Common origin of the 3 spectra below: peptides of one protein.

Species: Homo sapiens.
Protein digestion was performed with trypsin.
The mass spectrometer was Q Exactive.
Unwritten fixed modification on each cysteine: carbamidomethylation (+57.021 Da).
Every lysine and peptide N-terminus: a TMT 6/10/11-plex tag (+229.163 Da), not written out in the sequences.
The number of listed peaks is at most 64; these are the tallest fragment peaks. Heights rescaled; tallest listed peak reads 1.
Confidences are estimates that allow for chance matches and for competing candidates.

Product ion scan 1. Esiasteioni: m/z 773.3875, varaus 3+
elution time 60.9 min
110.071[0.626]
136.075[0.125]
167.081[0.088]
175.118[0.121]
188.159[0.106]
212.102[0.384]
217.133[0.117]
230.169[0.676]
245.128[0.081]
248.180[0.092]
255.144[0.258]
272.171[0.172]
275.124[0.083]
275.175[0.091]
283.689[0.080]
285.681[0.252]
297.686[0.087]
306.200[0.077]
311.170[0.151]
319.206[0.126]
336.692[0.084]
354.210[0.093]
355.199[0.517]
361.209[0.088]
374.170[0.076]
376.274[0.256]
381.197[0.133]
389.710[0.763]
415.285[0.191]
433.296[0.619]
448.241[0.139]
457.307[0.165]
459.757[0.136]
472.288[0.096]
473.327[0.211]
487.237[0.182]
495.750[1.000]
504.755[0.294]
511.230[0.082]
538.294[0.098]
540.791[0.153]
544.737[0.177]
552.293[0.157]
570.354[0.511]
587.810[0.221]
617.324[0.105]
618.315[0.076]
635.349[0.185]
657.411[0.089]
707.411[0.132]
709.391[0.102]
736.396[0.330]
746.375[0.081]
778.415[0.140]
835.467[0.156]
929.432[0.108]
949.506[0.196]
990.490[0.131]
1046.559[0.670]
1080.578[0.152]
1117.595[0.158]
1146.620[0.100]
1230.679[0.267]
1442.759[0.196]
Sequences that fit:
#1 ARHDS[Phospho]PDLAPNVTYSLPR, 99%
Fragment annotation: Imm-H 110.071, Imm-Y 136.075, y(1) 175.118, int(PN) 212.102, intact tag 230.169, y(2)-NH3 255.144, y(2) 272.171, b(3)++ 297.686, int(PNV) 311.170, b(4)++ 355.199, b(5)-H3PO4++ 389.710, b(2) 457.307, y(4) 472.288, b(7)-H3PO4++ 495.750, b(7)++ 544.737, b(8)-H3PO4++ 552.293, b(9)-H3PO4++ 587.810, y(5) 635.349, b(4) 709.391, y(6) 736.396, b(5)-H3PO4 778.415, y(7) 835.467, y(8) 949.506, b(7)-H3PO4 990.490, y(9) 1046.559, y(10) 1117.595, y(11) 1230.679, y(13) 1442.759

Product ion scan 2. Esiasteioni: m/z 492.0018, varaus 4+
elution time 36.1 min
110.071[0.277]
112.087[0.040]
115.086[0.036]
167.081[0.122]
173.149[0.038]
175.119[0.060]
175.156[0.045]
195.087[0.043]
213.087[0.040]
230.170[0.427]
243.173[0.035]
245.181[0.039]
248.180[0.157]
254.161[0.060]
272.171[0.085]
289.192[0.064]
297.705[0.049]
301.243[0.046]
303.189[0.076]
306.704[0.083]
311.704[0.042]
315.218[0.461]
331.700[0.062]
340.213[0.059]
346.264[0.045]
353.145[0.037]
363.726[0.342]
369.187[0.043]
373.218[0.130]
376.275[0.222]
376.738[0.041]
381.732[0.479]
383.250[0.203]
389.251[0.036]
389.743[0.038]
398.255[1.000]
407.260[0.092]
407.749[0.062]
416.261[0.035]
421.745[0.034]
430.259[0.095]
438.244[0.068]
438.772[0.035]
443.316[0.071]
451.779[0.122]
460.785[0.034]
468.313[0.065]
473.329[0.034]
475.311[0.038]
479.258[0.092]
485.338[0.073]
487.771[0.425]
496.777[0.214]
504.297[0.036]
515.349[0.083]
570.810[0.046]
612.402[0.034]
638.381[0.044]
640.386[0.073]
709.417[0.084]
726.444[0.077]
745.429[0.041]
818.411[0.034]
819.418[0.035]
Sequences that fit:
#1 VRHGT[Phospho]PDPS[Phospho]PRK, 99%
Fragment annotation: Imm-H 110.071, Imm-R-NH3 112.087, int(HG) 195.087, int(PD) 213.087, intact tag 230.170, b(2)++ 243.173, int(PR) 254.161, a(1) 301.243, b(3)-NH3++ 303.189, y(3)-NH3++ 306.704, b(3)++ 311.704, y(3)++ 315.218, b(4)-NH3++ 331.700, b(4)++ 340.213, y(7)+++ 369.187, y(1) 376.275, b(5)-H3PO4++ 381.732, y(5)-H3PO4++ 398.255, b(6)-H3PO4++ 430.259, b(2)-NH3 468.313, b(2) 485.338, b(7)-H3PO4++ 487.771, y(7)-H3PO4++ 504.297, y(2)-NH3 515.349, y(3)-NH3 612.402

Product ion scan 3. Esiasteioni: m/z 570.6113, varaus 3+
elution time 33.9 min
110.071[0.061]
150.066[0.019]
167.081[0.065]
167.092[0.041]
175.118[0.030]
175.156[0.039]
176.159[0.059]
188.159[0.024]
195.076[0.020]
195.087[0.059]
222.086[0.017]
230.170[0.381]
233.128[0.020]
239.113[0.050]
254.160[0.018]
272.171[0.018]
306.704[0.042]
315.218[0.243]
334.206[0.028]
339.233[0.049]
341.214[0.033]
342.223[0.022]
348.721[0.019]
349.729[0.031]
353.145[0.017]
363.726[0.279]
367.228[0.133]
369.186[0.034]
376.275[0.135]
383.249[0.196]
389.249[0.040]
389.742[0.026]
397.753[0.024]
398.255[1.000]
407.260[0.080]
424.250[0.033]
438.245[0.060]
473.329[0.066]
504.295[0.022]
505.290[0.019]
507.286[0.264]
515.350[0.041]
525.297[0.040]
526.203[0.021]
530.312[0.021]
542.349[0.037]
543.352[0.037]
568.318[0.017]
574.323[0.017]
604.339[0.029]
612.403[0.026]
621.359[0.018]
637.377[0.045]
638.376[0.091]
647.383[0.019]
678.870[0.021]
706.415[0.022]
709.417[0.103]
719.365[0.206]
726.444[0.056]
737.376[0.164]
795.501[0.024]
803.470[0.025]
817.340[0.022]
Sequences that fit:
#1 HGT[Phospho]PDPS[Phospho]PRK, 99%
Fragment annotation: Imm-H 110.071, intact tag 230.170, int(PR) 254.160, y(3)-NH3++ 306.704, y(3)++ 315.218, a(1) 339.233, y(4)-H3PO4++ 349.729, b(1) 367.228, y(1) 376.275, y(5)-H3PO4++ 398.255, b(2) 424.250, y(7)-H3PO4++ 504.295, b(3)-H3PO4 507.286, y(2)-NH3 515.350, b(4)-H3PO4 604.339, y(3)-NH3 612.403, b(5)-H3PO4 719.365, y(5)-H3PO4 795.501, b(5) 817.340

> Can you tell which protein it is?
BUD13 homolog (BUD13, Q9BRD0).

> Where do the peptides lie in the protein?
VRHGTPDPSPRK (131-142), HGTPDPSPRK (133-142), ARHDSPDLAPNVTYSLPR (267-284).

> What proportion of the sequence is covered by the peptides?
Coverage = 30/619 residues = 5%.